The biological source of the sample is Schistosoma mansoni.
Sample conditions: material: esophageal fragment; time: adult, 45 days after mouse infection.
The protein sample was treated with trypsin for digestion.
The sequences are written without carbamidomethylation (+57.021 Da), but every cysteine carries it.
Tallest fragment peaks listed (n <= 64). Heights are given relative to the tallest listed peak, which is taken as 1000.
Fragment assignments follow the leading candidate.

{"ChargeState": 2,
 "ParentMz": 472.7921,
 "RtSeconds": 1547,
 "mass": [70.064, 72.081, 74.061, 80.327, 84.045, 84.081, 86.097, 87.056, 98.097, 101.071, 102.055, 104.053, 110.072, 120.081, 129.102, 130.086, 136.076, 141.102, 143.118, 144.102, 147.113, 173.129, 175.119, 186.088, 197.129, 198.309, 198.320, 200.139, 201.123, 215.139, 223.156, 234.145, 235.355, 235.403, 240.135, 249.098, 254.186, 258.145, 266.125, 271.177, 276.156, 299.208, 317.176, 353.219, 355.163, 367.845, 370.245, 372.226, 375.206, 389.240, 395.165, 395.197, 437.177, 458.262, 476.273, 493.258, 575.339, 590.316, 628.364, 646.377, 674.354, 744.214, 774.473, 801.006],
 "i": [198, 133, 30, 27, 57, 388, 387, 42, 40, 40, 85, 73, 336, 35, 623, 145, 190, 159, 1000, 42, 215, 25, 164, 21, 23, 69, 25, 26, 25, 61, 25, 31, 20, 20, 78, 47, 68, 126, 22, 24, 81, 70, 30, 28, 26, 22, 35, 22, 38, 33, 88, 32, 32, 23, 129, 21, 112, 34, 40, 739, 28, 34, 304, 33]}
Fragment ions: y1 +K 147.113, y3 +EL 389.240, y5 +EK 646.377, b2 +KA 200.139, b3 +V 299.208, y1-H2O 129.102, y1-NH3 130.086, y5-H2O 628.364, Imm-V 72.081, Imm-E-H2O 84.045, Imm-K-NH3 84.081, Imm-L/I 86.097, Imm-E 102.055
Suggested sequence: KAVEKELK
How sure: 0.75
Runners-up: another sequence or form (0.25)
Observed mass: 943.570 Da